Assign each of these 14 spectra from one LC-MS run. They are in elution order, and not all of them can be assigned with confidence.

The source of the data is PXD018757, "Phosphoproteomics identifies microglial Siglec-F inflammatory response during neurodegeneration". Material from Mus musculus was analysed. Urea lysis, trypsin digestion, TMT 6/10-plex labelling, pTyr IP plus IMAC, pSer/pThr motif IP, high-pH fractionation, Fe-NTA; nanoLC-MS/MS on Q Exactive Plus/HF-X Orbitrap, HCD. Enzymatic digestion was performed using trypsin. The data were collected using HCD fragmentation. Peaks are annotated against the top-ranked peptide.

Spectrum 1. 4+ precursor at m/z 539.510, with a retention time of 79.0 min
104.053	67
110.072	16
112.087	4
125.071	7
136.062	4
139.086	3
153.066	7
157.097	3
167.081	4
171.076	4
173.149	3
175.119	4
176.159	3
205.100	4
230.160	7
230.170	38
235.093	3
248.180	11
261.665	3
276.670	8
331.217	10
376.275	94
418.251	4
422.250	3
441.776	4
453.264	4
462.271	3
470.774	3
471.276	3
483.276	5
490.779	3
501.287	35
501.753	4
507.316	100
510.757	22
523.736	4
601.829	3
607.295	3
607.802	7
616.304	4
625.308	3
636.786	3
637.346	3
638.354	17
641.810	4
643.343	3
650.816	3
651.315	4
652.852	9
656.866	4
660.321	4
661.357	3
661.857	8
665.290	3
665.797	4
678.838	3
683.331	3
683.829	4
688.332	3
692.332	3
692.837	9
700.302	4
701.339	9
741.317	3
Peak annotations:
376.275	y1
507.316	y2
638.354	y3
331.217	b1
418.251	b2
636.786	b9^2
665.290	b10^2
501.287	b3-H3PO4
510.757	b7-H3PO4^2
616.304	b10-H3PO4^2
700.302	b11-NH3^2
104.053	imm. M
112.087	imm. R-NH3
230.170	whole tag
665.797	b10^2 isotope
Likeliest peptide: [TMT6plex]-TST[Phospho]PVRS[Phospho]PGGSTMMK[TMT6plex]
Confidence: fairly confident
Bonds covered: 7 of 14
Neutral mass: 2154.011 Da

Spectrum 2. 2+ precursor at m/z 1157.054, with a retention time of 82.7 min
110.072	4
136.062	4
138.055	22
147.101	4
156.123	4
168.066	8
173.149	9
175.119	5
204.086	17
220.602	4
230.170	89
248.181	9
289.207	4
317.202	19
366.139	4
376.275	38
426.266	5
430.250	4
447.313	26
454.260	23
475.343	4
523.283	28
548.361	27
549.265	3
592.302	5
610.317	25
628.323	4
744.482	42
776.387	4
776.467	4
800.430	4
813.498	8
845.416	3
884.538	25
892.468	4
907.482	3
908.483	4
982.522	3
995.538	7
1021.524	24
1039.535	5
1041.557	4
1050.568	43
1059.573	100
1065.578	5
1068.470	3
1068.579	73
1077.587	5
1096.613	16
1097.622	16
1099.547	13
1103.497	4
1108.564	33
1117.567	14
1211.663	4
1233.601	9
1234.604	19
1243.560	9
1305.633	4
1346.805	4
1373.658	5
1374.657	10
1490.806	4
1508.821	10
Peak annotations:
376.275	y1
447.313	y2
548.361	y3
744.482	y5
982.522	y7
317.202	b1
454.260	b2
628.323	b4
813.498	y6-H3PO4
884.538	y7-H3PO4
1096.613	y9-H3PO4
523.283	b3-H2O
610.317	b4-H2O
907.482	b7-H3PO4
1021.524	b8-H3PO4
1233.601	b10-H3PO4
289.207	a1
426.266	a2
110.072	imm. H
230.170	whole tag
908.483	b7-H3PO4 isotope
1097.622	y9-H3PO4 isotope
Likeliest peptide: [TMT6plex]-SHSSPS[Phospho]LNPDAS[Phospho]PVTAK[TMT6plex]
Confidence: leaning
Could also be: [TMT6plex]-SHSS[Phospho]PSLNPDAS[Phospho]PVTAK[TMT6plex] (doubtful); [TMT6plex]-SHS[Phospho]SPSLNPDAS[Phospho]PVTAK[TMT6plex] (doubtful)
The doubt is over which residue is modified.
Neutral mass: 2312.093 Da

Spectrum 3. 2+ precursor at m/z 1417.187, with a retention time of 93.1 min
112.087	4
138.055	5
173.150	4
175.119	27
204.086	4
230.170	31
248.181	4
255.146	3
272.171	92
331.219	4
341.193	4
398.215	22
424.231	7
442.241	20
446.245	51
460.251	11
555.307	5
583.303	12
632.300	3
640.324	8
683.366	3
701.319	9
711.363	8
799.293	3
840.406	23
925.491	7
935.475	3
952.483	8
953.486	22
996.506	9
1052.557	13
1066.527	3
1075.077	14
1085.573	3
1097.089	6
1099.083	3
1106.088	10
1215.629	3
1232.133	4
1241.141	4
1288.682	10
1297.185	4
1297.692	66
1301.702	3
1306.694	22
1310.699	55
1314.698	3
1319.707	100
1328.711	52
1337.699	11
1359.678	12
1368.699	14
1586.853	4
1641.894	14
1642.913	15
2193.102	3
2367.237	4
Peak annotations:
175.119	y1
272.171	y2
799.293	y7
331.219	b1
446.245	b2
583.303	b3
640.324	b4
711.363	b5
840.406	b6
953.486	b7
1052.557	b8
1215.629	b9
255.146	y2-NH3
341.193	y3-H3PO4
442.241	y4-H3PO4
701.319	y7-H3PO4
996.506	y10-H3PO4
935.475	b7-H2O
1641.894	b11-H3PO4
555.307	a3
683.366	a5
925.491	a7
112.087	imm. R-NH3
230.170	whole tag
Likeliest peptide: [TMT6plex]-TDHGAEIVYK[TMT6plex]S[Phospho]PVVSGDTS[Phospho]PR
Confidence: tentative
Could also be: [TMT6plex]-TDHGAEIVYK[TMT6plex]S[Phospho]PVVS[Phospho]GDTSPR (tentative)
The doubt is over which residue is modified.
Neutral mass: 2832.359 Da

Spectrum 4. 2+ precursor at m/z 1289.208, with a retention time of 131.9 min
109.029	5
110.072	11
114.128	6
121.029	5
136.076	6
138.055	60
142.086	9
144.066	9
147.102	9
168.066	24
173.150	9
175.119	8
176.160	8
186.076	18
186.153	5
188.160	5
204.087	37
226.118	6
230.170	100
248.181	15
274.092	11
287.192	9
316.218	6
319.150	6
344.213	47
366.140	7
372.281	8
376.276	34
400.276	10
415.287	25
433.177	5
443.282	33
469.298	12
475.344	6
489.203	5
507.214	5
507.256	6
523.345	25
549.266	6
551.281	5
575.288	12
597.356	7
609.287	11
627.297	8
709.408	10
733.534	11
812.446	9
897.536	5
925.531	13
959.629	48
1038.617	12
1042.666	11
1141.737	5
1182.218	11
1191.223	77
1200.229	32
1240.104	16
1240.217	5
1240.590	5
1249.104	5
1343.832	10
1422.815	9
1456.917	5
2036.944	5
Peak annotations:
376.276	y1
733.534	y2
959.629	y4
287.192	b1
400.276	b2
1042.666	y5-H3PO4
1141.737	y6-H3PO4
1343.832	y8-H3PO4
1456.917	y9-H3PO4
469.298	b3-H3PO4
549.266	b3-H2O
597.356	b4-H3PO4
812.446	b6-H3PO4
925.531	b7-H3PO4
1038.617	b8-H3PO4
372.281	a2
1240.217	parent-H3PO4^2
230.170	whole tag
Likeliest peptide: [TMT6plex]-GIS[Phospho]QTNLITTVT[Phospho]PEK[TMT6plex]K[TMT6plex]
Confidence: fairly confident
Could also be: [TMT6plex]-GISQT[Phospho]NLITTVT[Phospho]PEK[TMT6plex]K[TMT6plex] (doubtful)
The doubt is over which residue is modified.
Bonds covered: 5 of 15
Neutral mass: 2576.401 Da

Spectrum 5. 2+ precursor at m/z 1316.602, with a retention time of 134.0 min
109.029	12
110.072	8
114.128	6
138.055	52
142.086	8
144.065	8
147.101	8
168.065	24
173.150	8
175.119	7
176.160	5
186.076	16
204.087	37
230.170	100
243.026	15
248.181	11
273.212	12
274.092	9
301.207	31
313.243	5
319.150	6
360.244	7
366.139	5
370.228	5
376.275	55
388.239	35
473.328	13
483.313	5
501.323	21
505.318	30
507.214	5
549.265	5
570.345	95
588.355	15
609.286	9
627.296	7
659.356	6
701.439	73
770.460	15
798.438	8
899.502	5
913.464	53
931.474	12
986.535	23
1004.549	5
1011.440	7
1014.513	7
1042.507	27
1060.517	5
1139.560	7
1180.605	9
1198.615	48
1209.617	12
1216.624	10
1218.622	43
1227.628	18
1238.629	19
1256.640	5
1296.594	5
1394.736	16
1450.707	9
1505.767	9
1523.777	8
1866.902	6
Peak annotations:
376.275	y1
505.318	y2
701.439	y4
1296.594	y9
301.207	b1
388.239	b2
501.323	b3
1011.440	b7
770.460	y5-H3PO4
899.502	y6-H3PO4
986.535	y7-H3PO4
1198.615	y9-H3PO4
1394.736	y11-H3PO4
1523.777	y12-H3PO4
1866.902	y15-H3PO4
370.228	b2-H2O
483.313	b3-H2O
570.345	b4-H3PO4
798.438	b6-H3PO4
913.464	b7-H3PO4
1042.507	b8-H3PO4
1139.560	b9-H3PO4
1238.629	b10-H3PO4
1450.707	b12-H3PO4
273.212	a1
360.244	a2
473.328	a3
230.170	whole tag
Likeliest peptide: [TMT6plex]-ASLS[Phospho]PMDEPVPDSES[Phospho]PVEK[TMT6plex]
Confidence: confident
Bonds covered: 8 of 18
Neutral mass: 2631.189 Da

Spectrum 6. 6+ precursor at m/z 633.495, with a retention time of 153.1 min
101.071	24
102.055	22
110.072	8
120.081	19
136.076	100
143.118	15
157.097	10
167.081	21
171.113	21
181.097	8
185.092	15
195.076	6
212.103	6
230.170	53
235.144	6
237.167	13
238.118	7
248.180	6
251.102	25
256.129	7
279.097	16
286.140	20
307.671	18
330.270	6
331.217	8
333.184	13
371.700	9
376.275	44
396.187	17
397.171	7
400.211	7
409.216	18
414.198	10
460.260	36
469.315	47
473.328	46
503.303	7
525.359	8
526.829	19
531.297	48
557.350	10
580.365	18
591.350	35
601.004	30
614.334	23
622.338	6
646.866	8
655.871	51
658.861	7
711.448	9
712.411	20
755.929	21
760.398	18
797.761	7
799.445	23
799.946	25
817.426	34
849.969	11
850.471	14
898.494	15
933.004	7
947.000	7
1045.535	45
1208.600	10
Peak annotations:
376.275	y1
580.365	y3
469.315	y4^2
526.829	y5^2
591.350	y6^2
655.871	y7^2
712.411	y8^2
755.929	y9^2
799.445	y10^2
849.969	y11^2
898.494	y12^2
331.217	b1
460.260	b2
531.297	b3
760.398	b5
817.426	b6
1045.535	b8
1208.600	b9
646.866	y7-H2O^2
933.004	y13-H3PO4^2
614.334	b4-H2O
503.303	a3
143.118	int(GL-CO)
157.097	int(PS-CO)
167.081	int(PS-H2O)
171.113	int(GL)
185.092	int(PS)
238.118	int(PSA-H2O)
251.102	int(DY-CO)
256.129	int(PSA)
279.097	int(DY)
286.140	int(GLD)
414.198	int(QGLD)
101.071	imm. Q
102.055	imm. E
120.081	imm. F
136.076	imm. Y
230.170	whole tag
799.946	y10^2 isotope
850.471	y11^2 isotope
Likeliest peptide: [TMT6plex]-TEATQGLDYVPSAGTIS[Phospho]PTSSLEEDK[TMT6plex]GFK[TMT6plex]
Confidence: fairly confident
Bonds covered: 18 of 28
Neutral mass: 3794.926 Da

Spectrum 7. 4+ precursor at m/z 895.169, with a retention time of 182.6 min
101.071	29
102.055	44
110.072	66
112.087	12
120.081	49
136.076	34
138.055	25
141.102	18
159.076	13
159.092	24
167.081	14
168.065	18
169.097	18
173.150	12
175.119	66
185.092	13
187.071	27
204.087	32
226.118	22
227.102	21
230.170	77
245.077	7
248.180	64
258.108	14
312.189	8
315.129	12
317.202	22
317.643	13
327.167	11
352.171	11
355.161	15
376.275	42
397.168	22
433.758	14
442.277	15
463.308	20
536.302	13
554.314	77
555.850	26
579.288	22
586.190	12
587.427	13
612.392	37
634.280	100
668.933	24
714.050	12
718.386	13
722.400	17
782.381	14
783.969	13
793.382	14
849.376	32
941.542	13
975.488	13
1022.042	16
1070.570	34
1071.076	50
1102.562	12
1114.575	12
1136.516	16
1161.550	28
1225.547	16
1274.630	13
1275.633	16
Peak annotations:
175.119	y1
782.381	y6
1225.547	y10
1102.562	y16^2
317.202	b1
442.277	y4-CH4SO
718.386	y6-CH4SO
975.488	y8-CH4SO
1161.550	y10-CH4SO
1274.630	y11-CH4SO
1070.570	y16-CH4SO^2
554.314	b4-H3PO4
634.280	b4-H2O
722.400	b6-H3PO4
226.118	int(PAG)
258.108	int(AGE)
315.129	int(GEQ)
355.161	int(PAGE)
101.071	imm. Q
102.055	imm. E
112.087	imm. R-NH3
120.081	imm. F
159.092	imm. W
230.170	whole tag
1071.076	y16-CH4SO^2 isotope
1275.633	y11-CH4SO isotope
Likeliest peptide: [TMT6plex]-SPGT[Phospho]PAGEGSGS[Phospho]PPK[TMT6plex]WQIGEQEFEALM[Oxidation]R
Confidence: tentative
Could also be: [TMT6plex]-S[Phospho]PGTPAGEGSGS[Phospho]PPK[TMT6plex]WQIGEQEFEALM[Oxidation]R (doubtful); [TMT6plex]-SPGT[Phospho]PAGEGS[Phospho]GSPPK[TMT6plex]WQIGEQEFEALM[Oxidation]R (doubtful); [TMT6plex]-S[Phospho]PGTPAGEGS[Phospho]GSPPK[TMT6plex]WQIGEQEFEALM[Oxidation]R (doubtful)
The doubt is over which residue is modified.
Neutral mass: 3576.647 Da

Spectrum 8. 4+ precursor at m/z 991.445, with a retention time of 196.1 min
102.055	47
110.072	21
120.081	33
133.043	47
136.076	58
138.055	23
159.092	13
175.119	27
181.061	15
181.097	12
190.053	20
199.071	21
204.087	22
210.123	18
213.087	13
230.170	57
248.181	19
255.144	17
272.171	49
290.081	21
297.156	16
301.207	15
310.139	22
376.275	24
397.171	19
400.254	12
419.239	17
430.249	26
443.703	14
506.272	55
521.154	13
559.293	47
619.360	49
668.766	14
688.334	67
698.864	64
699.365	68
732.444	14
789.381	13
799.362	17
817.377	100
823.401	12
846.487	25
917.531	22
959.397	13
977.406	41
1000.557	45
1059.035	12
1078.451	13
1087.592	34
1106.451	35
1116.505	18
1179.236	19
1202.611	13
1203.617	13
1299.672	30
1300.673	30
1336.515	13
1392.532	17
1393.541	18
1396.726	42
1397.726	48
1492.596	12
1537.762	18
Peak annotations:
175.119	y1
272.171	y2
419.239	y3
210.123	y3^2
506.272	y4
619.360	y5
732.444	y6
846.487	y7
1000.557	y9
1087.592	y10
1202.611	y11
1299.672	y12
1396.726	y13
698.864	y13^2
301.207	b1
430.249	b2
559.293	b3
688.334	b4
817.377	b5
977.406	b6
1106.451	b7
1392.532	b10
255.144	y2-NH3
1537.762	y15-NH3
799.362	b5-H2O
959.397	b6-H2O
789.381	a5
1078.451	a7
213.087	int(PD)
290.081	int(EC[Carbamidomethyl])
310.139	int(PPD)
397.171	int(PPDS)
102.055	imm. E
120.081	imm. F
133.043	imm. C(cam)
136.076	imm. Y
230.170	whole tag
699.365	y13^2 isotope
1203.617	y11 isotope
1300.673	y12 isotope
1393.541	b10 isotope
1397.726	y13 isotope
Likeliest peptide: [TMT6plex]-AEEEEC[Carbamidomethyl]ENDGVGGS[Phospho]LLC[Carbamidomethyl]SYGTPPDSPGNLLSFPR
Confidence: tentative
Could also be: [TMT6plex]-AEEEEC[Carbamidomethyl]ENDGVGGSLLC[Carbamidomethyl]S[Phospho]YGTPPDSPGNLLSFPR (doubtful); [TMT6plex]-AEEEEC[Carbamidomethyl]ENDGVGGSLLC[Carbamidomethyl]SYGT[Phospho]PPDSPGNLLSFPR (doubtful)
The doubt is over which residue is modified.
Neutral mass: 3961.751 Da

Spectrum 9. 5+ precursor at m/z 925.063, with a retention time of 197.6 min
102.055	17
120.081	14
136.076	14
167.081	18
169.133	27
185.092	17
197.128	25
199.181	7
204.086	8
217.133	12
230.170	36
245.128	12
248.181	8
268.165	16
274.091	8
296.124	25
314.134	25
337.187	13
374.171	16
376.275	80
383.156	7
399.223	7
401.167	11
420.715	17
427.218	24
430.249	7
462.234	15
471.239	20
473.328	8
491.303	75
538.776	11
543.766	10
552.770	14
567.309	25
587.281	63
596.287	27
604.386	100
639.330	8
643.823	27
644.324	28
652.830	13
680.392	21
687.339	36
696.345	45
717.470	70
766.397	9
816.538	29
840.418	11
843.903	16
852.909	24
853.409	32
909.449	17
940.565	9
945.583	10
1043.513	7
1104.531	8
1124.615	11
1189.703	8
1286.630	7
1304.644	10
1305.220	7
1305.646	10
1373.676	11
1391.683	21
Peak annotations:
376.275	y1
491.303	y2
604.386	y3
717.470	y4
816.538	y5
945.583	y6
1189.703	y8
430.249	b2
567.309	b3
680.392	b4
840.418	b5
420.715	b5^2
471.239	b6^2
1104.531	b7
552.770	b7^2
596.287	b8^2
1304.644	b9
652.830	b9^2
1391.683	b10
696.345	b10^2
852.909	b13^2
909.449	b14^2
462.234	b6-H2O^2
543.766	b7-H2O^2
587.281	b8-H2O^2
1286.630	b9-H2O
643.823	b9-H2O^2
1373.676	b10-H2O
687.339	b10-H2O^2
843.903	b13-H2O^2
167.081	int(SP-H2O)
169.133	int(PV-CO)
185.092	int(SP)
197.128	int(PV)
217.133	int(PF-CO)
245.128	int(PF)
268.165	int(PVA)
296.124	int(PSE-H2O)
314.134	int(PSE)
374.171	int(PFE)
401.167	int(SPSE)
427.218	int(PSEL)
102.055	imm. E
120.081	imm. F
136.076	imm. Y
230.170	whole tag
644.324	b9-H2O^2 isotope
853.409	b13^2 isotope
1305.646	b9 isotope
Likeliest peptide: [TMT6plex]-AEHIC[Carbamidomethyl]TYSLSPSELPVASVEK[TMT6plex]DS[Phospho]PES[Phospho]PFEVIIDK[TMT6plex]
Confidence: tentative
Could also be: [TMT6plex]-AEHIC[Carbamidomethyl]TYSLSPSELPVAS[Phospho]VEK[TMT6plex]DS[Phospho]PESPFEVIIDK[TMT6plex] (doubtful); [TMT6plex]-AEHIC[Carbamidomethyl]TYSLSPSELPVAS[Phospho]VEK[TMT6plex]DSPES[Phospho]PFEVIIDK[TMT6plex] (doubtful)
The doubt is over which residue is modified.
Neutral mass: 4620.279 Da

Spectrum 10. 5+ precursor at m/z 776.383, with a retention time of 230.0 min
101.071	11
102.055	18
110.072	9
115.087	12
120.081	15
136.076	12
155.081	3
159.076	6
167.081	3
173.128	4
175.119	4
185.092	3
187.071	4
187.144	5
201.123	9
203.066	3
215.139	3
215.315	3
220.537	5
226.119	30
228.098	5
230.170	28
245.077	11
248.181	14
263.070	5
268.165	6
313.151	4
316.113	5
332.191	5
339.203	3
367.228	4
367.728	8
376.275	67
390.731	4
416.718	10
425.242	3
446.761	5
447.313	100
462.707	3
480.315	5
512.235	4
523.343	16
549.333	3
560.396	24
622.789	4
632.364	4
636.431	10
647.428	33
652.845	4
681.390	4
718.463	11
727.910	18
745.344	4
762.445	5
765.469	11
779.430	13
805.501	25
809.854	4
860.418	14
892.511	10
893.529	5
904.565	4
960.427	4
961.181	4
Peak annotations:
376.275	y1
447.313	y2
560.396	y3
647.428	y4
718.463	y5
805.501	y6
904.565	y7
367.228	b1
480.315	b2
860.418	b5
549.333	b3-H3PO4
332.191	b4-H3PO4^2
762.445	b5-H3PO4
425.242	b6-H3PO4^2
745.344	b12-H3PO4^2
159.076	int(TG)
167.081	int(SP-H2O)
173.128	int(SI-CO)
185.092	int(SP)
187.071	int(AD)
187.144	int(TL-CO)
201.123	int(SI)
203.066	int(DS)
215.139	int(TL)
226.119	int(PQ)
245.077	int(DE)
263.070	int(DM[Oxidation])
313.151	int(SPQ)
316.113	int(ADE)
339.203	int(PQL)
101.071	imm. Q
102.055	imm. E
110.072	imm. H
230.170	whole tag
Likeliest peptide: [TMT6plex]-HLS[Phospho]NVSS[Phospho]TGSIDM[Oxidation]VDSPQLATLADEVSASLAK[TMT6plex]
Confidence: doubtful
Could also be: [TMT6plex]-HLS[Phospho]NVSSTGS[Phospho]IDM[Oxidation]VDSPQLATLADEVSASLAK[TMT6plex] (doubtful); [TMT6plex]-HLS[Phospho]NVSSTGSIDM[Oxidation]VDS[Phospho]PQLATLADEVSASLAK[TMT6plex] (doubtful); [TMT6plex]-HLS[Phospho]NVSST[Phospho]GSIDM[Oxidation]VDSPQLATLADEVSASLAK[TMT6plex] (doubtful)
The doubt is over which residue is modified.
Neutral mass: 3876.879 Da

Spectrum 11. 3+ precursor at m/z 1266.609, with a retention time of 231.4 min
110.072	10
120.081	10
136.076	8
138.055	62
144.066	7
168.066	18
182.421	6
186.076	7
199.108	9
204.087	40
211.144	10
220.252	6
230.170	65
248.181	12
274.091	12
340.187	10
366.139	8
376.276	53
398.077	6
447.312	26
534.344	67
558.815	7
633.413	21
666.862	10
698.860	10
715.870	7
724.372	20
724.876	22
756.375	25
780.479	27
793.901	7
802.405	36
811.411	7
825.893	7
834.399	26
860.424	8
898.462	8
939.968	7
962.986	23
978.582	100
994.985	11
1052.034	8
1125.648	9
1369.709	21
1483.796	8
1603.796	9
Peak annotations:
376.276	y1
447.312	y2
534.344	y3
633.413	y4
780.479	y5
978.582	y7
1125.648	y8
1369.709	y10
698.860	b8-H3PO4^2
756.375	b9-H3PO4^2
199.108	int(PT)
211.144	int(PI)
340.187	int(PIE)
120.081	imm. F
230.170	whole tag
Likeliest peptide: [TMT6plex]-M[Oxidation]K[TMT6plex]ES[Phospho]ETFSDSS[Phospho]PIEIIDEFPTFVSAK[TMT6plex]
Confidence: doubtful
Could also be: [TMT6plex]-M[Oxidation]K[TMT6plex]ESETFS[Phospho]DSS[Phospho]PIEIIDEFPTFVSAK[TMT6plex] (doubtful); [TMT6plex]-M[Oxidation]K[TMT6plex]ESET[Phospho]FSDSS[Phospho]PIEIIDEFPTFVSAK[TMT6plex] (doubtful); [TMT6plex]-M[Oxidation]K[TMT6plex]ES[Phospho]ETFSDS[Phospho]SPIEIIDEFPTFVSAK[TMT6plex] (doubtful)
The doubt is over which residue is modified.
Neutral mass: 3796.805 Da

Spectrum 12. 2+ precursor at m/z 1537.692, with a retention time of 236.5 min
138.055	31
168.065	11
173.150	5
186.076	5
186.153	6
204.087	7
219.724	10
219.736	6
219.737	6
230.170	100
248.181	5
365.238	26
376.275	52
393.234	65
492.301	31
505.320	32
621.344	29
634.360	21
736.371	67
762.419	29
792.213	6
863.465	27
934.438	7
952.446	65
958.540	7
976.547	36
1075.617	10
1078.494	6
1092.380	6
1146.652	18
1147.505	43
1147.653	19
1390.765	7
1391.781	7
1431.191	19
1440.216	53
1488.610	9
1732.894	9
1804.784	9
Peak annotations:
376.275	y1
505.320	y2
634.360	y3
762.419	y5
863.465	y6
976.547	y7
1075.617	y8
1146.652	y9
393.234	b1
492.301	b2
621.344	b3
736.371	b4
952.446	b6
958.540	y7-H2O
934.438	b6-H2O
1078.494	b8-H3PO4
365.238	a1
230.170	whole tag
1147.653	y9 isotope
Likeliest peptide: [TMT6plex]-YVEDTDGS[Phospho]S[Phospho]PEDLMAVLTGAEEK[TMT6plex]
Confidence: confident
Bonds covered: 13 of 22
Neutral mass: 3073.369 Da

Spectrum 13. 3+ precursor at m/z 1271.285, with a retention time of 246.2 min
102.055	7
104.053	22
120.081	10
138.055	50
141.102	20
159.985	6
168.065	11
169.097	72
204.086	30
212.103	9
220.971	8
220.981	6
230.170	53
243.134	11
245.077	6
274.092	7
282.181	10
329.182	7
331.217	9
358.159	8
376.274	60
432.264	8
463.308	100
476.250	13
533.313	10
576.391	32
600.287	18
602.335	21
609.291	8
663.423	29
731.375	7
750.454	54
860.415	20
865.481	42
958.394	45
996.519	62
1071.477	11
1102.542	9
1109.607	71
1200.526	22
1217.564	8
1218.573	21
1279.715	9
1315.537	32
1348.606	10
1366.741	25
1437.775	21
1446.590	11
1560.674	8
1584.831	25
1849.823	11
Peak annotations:
376.274	y1
463.308	y2
576.391	y3
663.423	y4
750.454	y5
865.481	y6
996.519	y7
1109.607	y8
1279.715	y10
1366.741	y11
1437.775	y12
331.217	b1
432.264	b2
533.313	b3
958.394	b6
1071.477	b7
1200.526	b8
1315.537	b9
1446.590	b10
602.335	b4-H3PO4
731.375	b5-H3PO4
860.415	b6-H3PO4
1102.542	b8-H3PO4
1217.564	b9-H3PO4
1348.606	b10-H3PO4
141.102	int(PA-CO)
169.097	int(PA)
212.103	int(NP)
243.134	int(EL)
245.077	int(ED)
282.181	int(PAI)
329.182	int(ASGI)
358.159	int(LED)
102.055	imm. E
104.053	imm. M
120.081	imm. F
230.170	whole tag
Likeliest peptide: [TMT6plex]-TTTS[Phospho]EELEDMLESGNPAIFASGIIMDSSISK[TMT6plex]
Confidence: fairly confident
Could also be: [TMT6plex]-TTT[Phospho]SEELEDMLESGNPAIFASGIIMDSSISK[TMT6plex] (doubtful)
The doubt is over which residue is modified.
Bonds covered: 19 of 30
Neutral mass: 3810.833 Da

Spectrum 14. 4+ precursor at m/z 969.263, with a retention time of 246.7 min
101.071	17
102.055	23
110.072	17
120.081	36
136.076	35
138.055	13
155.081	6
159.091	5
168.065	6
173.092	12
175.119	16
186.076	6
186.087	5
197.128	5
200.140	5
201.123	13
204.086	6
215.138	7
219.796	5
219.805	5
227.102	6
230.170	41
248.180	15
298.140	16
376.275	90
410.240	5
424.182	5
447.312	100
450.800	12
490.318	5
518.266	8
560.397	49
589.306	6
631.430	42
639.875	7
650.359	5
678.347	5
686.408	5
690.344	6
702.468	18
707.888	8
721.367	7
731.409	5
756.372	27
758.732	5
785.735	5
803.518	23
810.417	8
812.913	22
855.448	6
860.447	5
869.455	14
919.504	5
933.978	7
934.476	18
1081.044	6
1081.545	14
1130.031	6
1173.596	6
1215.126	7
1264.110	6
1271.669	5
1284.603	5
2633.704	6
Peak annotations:
376.275	y1
447.312	y2
560.397	y3
631.430	y4
702.468	y5
803.518	y6
1284.603	b10
756.372	b12^2
812.913	b13^2
869.455	b14^2
933.978	b15^2
1130.031	b18^2
650.359	b11-H3PO4^2
690.344	b11-H2O^2
860.447	b14-H2O^2
1081.044	b18-H3PO4^2
1264.110	b21-NH3^2
155.081	int(AT-H2O)
173.092	int(AT)
197.128	int(TL-H2O)
201.123	int(LS)
215.138	int(TL)
410.240	int(PQLA)
101.071	imm. Q
102.055	imm. E
230.170	whole tag
1081.545	b18-H3PO4^2 isotope
Likeliest peptide: [TMT6plex]-RLSNVSSS[Phospho]GSINLLES[Phospho]PQLATLAEDVTAALAK[TMT6plex]
Confidence: doubtful
Could also be: [TMT6plex]-RLSNVSS[Phospho]SGSINLLES[Phospho]PQLATLAEDVTAALAK[TMT6plex] (doubtful); [TMT6plex]-RLSNVS[Phospho]SSGSINLLES[Phospho]PQLATLAEDVTAALAK[TMT6plex] (doubtful); [TMT6plex]-RLSNVSSSGS[Phospho]INLLES[Phospho]PQLATLAEDVTAALAK[TMT6plex] (doubtful)
The doubt is over which residue is modified.
Neutral mass: 3873.023 Da